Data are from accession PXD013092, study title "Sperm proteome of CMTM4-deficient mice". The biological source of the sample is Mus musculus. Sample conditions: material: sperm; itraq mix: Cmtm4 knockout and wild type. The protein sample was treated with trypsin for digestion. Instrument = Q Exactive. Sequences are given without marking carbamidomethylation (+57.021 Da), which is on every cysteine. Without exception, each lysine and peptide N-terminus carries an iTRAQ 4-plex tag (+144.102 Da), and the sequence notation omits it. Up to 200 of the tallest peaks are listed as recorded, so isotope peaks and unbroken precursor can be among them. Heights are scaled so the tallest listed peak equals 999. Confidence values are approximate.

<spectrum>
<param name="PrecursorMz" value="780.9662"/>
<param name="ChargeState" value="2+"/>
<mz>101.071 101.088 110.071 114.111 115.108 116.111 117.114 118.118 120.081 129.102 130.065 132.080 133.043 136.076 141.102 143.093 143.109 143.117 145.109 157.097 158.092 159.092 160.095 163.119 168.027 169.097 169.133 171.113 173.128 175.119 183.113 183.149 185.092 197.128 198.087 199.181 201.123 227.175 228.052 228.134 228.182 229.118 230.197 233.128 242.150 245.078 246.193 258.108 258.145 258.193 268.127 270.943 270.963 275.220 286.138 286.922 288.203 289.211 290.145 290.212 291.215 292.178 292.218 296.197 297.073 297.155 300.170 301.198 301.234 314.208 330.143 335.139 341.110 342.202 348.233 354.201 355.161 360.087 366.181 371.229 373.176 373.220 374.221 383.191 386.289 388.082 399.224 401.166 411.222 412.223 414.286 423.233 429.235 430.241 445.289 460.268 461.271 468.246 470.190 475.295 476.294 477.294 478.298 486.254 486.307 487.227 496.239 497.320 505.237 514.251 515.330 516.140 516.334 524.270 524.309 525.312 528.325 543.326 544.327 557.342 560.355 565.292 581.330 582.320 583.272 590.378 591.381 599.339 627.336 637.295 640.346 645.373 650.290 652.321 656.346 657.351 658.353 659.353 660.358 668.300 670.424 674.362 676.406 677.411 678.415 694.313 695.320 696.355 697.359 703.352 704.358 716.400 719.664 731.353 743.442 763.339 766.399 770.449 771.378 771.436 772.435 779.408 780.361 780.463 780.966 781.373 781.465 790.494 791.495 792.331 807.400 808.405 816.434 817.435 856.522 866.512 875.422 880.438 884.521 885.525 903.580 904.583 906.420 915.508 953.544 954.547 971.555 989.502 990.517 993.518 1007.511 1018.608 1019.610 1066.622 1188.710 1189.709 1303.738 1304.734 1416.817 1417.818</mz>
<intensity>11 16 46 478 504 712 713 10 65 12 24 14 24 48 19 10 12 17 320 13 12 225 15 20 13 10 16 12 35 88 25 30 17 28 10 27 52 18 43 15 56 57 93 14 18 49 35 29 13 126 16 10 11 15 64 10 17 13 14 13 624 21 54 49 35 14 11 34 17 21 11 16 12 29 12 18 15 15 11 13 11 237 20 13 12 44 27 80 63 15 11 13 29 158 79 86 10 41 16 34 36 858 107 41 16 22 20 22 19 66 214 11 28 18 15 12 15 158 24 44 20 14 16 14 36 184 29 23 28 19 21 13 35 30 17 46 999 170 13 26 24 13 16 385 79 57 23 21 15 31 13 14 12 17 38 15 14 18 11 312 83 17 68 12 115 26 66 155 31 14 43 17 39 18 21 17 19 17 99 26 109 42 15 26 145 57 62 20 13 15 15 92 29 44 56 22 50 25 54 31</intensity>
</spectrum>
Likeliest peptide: LDGLDLISIWK (99%)
Calculated mass: 1559.9167 Da; Precursor error: +0.8 ppm; Intensity explained: 77%; Observed mass: 1559.918 Da
Explained peaks: [(658.353, "b5"), (477.294, "y2"), (117.114, "reporter"), (116.111, "reporter"), (291.215, "y1"), (115.108, "reporter"), (114.111, "reporter"), (677.411, "y4"), (145.109, "tag ion"), (771.436, "b6"), (373.220, "b2"), (159.092, "Imm-W"), (515.330, "a4"), (590.378, "y3"), (659.353, "b5 iso1"), (543.326, "b4"), (430.241, "b3"), (790.494, "y5"), (953.544, "b8-H2O"), (258.193, "b1"), (780.966, "parent(2+)"), (903.580, "y6"), (478.298, "y2 iso1"), (884.521, "b7"), (230.197, "a1"), (1018.608, "y7"), (460.268, "y2-NH3"), (772.435, "b6 iso1"), (401.166, "DGLD internal"), (678.415, "y4 iso1"), (781.465, "parent(2+) iso1"), (286.138, "DGL internal"), (971.555, "b8"), (229.118, "LD internal"), (954.547, "b8-H2O iso1"), (1188.710, "y9"), (292.218, "y1 iso1"), (201.123, "IS internal"), (1303.738, "y10"), (296.197, "LIS-H2O internal"), (1066.622, "b9-H2O"), (557.342, "y8-H2O(2+)"), (904.583, "y6 iso1"), (743.442, "a6"), (173.128, "IS-CO internal"), (791.495, "y5 iso1"), (1019.610, "y7 iso1"), (429.235, "DLIS internal"), (591.381, "y3 iso1"), (342.202, "LDL internal"), (516.334, "a4 iso1"), (199.181, "LI-CO internal"), (399.224, "GLDL internal"), (885.525, "b7 iso1"), (1304.734, "y10 iso1"), (183.113, "IS-H2O internal"), (544.327, "b4 iso1"), (1189.709, "y9 iso1"), (856.522, "a7"), (640.346, "b5-H2O"), (314.208, "LIS internal"), (374.221, "b2 iso1"), (227.175, "LI internal"), (143.117, "GL-CO internal"), (866.512, "b7-H2O"), (160.095, "Imm-W iso1"), (660.358, "b5 iso2"), (171.113, "GL internal"), (300.170, "IW internal"), (461.271, "y2-NH3 iso1"), (118.118, "reporter iso1")]